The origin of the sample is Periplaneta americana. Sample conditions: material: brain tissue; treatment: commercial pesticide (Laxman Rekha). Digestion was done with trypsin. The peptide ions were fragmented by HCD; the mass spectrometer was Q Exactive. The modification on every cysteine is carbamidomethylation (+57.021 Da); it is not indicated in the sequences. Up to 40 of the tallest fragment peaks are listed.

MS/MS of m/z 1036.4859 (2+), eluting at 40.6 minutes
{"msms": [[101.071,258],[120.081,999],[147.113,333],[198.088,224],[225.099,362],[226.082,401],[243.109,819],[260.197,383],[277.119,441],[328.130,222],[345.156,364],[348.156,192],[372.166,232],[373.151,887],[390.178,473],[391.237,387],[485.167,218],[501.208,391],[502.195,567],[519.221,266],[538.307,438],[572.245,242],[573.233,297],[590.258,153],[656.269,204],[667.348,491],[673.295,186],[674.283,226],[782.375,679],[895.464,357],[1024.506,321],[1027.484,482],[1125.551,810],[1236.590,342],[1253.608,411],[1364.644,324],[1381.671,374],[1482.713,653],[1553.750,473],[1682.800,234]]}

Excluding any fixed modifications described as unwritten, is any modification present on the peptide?
The answer is no.

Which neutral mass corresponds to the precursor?
The value is 2070.957 Da, the product of (m/z − 1.00728) and 2.

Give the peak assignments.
{"147.113": "y1 +K", "260.197": "y2 +L", "391.237": "y3 +M", "538.307": "y4 +F", "667.348": "y5 +E", "782.375": "y6 +D", "895.464": "y7 +I", "1024.506": "y8 +E", "1125.551": "y9 +T", "1253.608": "y10 +Q", "1381.671": "y11 +Q", "1482.713": "y12 +T", "1553.750": "y13 +A", "1682.800": "y14 +E", "243.109": "b2 +QN", "390.178": "b3 +F", "519.221": "b4 +E", "590.258": "b5 +A", "1236.590": "y10-NH3", "1364.644": "y11-NH3", "225.099": "b2-H2O", "226.082": "b2-NH3", "372.166": "b3-H2O", "373.151": "b3-NH3", "501.208": "b4-H2O", "502.195": "b4-NH3", "572.245": "b5-H2O", "573.233": "b5-NH3", "673.295": "b6-H2O", "674.283": "b6-NH3", "101.071": "a1", "1027.484": "prec-H2O(2+)", "277.119": "internal FE", "348.156": "internal FEA", "120.081": "imm F"}

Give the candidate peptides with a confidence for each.
QNFEATQQTEIDEFMLK - very high

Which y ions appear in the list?
y1, y2, y3, y4, y5, y6, y7, y8, y9, y10, y11, y12, y13 and y14.

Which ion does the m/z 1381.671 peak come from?
mz=1381.671; ion=y11; description=the last 11 residues (QQTEIDEFMLK), charge 1+

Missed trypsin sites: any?
None present.

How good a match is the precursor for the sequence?
The deviation from the calculated m/z of 1036.4857 is +0.2 ppm.